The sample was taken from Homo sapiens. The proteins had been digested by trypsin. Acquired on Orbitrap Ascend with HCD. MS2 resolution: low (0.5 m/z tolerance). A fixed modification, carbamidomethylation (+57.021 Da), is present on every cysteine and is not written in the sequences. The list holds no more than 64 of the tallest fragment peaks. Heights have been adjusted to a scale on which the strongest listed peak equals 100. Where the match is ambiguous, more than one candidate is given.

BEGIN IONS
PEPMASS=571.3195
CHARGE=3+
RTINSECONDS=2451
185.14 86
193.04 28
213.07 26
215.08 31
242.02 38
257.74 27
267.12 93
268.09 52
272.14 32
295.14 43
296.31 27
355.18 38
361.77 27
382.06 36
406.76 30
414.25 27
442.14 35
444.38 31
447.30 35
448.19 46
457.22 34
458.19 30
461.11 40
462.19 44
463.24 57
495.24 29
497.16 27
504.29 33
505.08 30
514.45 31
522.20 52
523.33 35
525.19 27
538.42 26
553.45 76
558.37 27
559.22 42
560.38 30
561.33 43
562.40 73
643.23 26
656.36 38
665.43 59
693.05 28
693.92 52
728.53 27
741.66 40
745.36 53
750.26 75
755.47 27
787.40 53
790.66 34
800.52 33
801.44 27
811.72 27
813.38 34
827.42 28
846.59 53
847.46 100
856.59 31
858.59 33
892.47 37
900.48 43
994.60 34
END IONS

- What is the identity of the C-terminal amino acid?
  That is arginine (R).

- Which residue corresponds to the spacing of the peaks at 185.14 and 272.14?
  The gap equals 87.00 and corresponds to serine (S), which has a residue mass of 87.03.

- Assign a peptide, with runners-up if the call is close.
  LVLTQEQLHQLHSR[Label:13C(6)15N(4)]
Assignment confidence: 99%

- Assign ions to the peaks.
  m/z 185.14: y1
m/z 213.07: b2
m/z 272.14: y2
m/z 406.76: b7^2
m/z 463.24: b8^2 or y11^3
m/z 522.20: y4
m/z 538.42: b5-NH3
m/z 643.23: y10^2 or b11-H2O^2
m/z 693.92: y11^2
m/z 750.26: y12^2
m/z 755.47: b13-H2O^2
m/z 787.40: y6
m/z 900.48: y7

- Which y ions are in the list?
  y1, y2, y4, y6, y7, y11 and y12.

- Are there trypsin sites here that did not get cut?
  None were missed.

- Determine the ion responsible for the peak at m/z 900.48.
  It is y7 at m/z 900.48: the last 7 residues (LHQLHSR), charge 1+.

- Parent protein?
  Dynactin subunit 1 (DCTN1, Q14203), residues 1262 to 1275.